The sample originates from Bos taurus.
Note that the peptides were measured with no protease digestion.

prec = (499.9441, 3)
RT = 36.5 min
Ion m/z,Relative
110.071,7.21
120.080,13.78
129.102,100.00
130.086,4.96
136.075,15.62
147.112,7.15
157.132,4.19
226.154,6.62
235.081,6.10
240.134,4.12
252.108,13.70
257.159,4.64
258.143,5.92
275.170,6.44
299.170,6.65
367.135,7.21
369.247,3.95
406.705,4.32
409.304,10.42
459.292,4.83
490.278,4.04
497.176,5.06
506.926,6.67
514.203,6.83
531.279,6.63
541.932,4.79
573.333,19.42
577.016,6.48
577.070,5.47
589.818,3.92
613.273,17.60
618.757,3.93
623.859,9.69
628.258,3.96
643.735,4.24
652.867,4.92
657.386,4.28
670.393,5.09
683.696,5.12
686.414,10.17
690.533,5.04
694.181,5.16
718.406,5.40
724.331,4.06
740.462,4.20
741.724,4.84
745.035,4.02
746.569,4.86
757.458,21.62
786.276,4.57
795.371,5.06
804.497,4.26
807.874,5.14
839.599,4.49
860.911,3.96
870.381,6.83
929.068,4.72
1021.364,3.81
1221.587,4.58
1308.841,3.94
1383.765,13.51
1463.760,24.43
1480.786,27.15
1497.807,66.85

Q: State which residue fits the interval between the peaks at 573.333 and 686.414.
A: Subtraction gives 113.081, which matches the residue mass of leucine or isoleucine (L/I) (113.084).

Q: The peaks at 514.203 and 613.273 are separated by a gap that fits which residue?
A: A residue mass of 99.068, that of valine (V), matches the observed gap of 99.070.

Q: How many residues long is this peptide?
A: Residue count: 13.

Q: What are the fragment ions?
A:
m/z 110.071: imm H
m/z 120.080: imm F
m/z 129.102: y1-H2O
m/z 130.086: y1-NH3
m/z 147.112: y1
m/z 235.081: b2-NH3
m/z 252.108: b2
m/z 257.159: y2-H2O
m/z 258.143: y2-NH3
m/z 275.170: y2
m/z 299.170: int. AIN
m/z 367.135: b3
m/z 406.705: b7^2
m/z 459.292: y4
m/z 497.176: b4-NH3
m/z 514.203: b4
m/z 573.333: y5
m/z 613.273: b5
m/z 623.859: y11^2
m/z 686.414: y6
m/z 724.331: b6-NH3
m/z 757.458: y7
m/z 795.371: b7-NH3
m/z 1383.765: y12
m/z 1497.807: parent

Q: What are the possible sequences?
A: NHDFVKAINAIQK [high]

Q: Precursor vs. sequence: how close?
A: Calculated m/z: 499.9439; error: +0.3 ppm.

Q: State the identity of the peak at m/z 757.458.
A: The peak at m/z 757.458 is the ion y7, which here means the last 7 residues (AINAIQK), charge 1+.